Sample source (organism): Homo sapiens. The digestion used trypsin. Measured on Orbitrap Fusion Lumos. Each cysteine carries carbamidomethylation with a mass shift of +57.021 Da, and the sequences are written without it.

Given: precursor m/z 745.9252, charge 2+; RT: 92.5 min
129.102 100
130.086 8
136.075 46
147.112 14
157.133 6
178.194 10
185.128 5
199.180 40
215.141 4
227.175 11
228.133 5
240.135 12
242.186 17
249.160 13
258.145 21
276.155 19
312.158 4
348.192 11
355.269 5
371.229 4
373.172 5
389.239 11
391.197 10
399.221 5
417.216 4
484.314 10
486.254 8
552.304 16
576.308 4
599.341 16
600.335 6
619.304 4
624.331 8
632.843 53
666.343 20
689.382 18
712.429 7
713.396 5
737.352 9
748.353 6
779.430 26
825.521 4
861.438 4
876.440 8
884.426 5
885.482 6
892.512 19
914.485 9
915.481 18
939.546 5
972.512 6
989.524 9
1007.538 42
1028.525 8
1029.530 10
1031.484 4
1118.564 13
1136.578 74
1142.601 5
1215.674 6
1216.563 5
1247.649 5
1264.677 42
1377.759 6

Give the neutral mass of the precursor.
Applying (m/z − 1.00728) × 2 yields 1489.836 Da.

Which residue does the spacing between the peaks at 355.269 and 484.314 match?
The peaks are 129.045 apart, matching glutamate (E) with residue mass 129.043.

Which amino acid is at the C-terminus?
K, lysine.

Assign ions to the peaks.
147.112: y1 +K | 276.155: y2 +E | 389.239: y3 +L | 552.304: y4 +Y | 666.343: y5 +N | 779.430: y6 +L | 892.512: y7 +I | 1007.538: y8 +D | 1136.578: y9 +E | 1264.677: y10 +K | 632.843: y10²⁺ | 1377.759: y11 +L | 689.382: y11²⁺ | 227.175: b2 +IL | 355.269: b3 +K | 484.314: b4 +E | 599.341: b5 +D | 712.429: b6 +I | 939.546: b8 +LN | 129.102: y1-H2O | 130.086: y1-NH3 | 258.145: y2-H2O | 371.229: y3-H2O | 989.524: y8-H2O | 1118.564: y9-H2O | 1247.649: y10-NH3 | 624.331: y10-NH3²⁺ | 199.180: a2 | 228.133: int. LN | 242.186: int. LK | 373.172: int. KED | 391.197: int. LNY | 486.254: int. LKED | 136.075: immonium Y

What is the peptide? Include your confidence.
ILKEDILNYLEK 0.99

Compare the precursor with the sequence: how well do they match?
Calc. m/z 745.9269, error -2.2 ppm.

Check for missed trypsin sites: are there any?
1 skipped, after K3.

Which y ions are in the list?
y1, y2, y3, y4, y5, y6, y7, y8, y9, y10 and y11.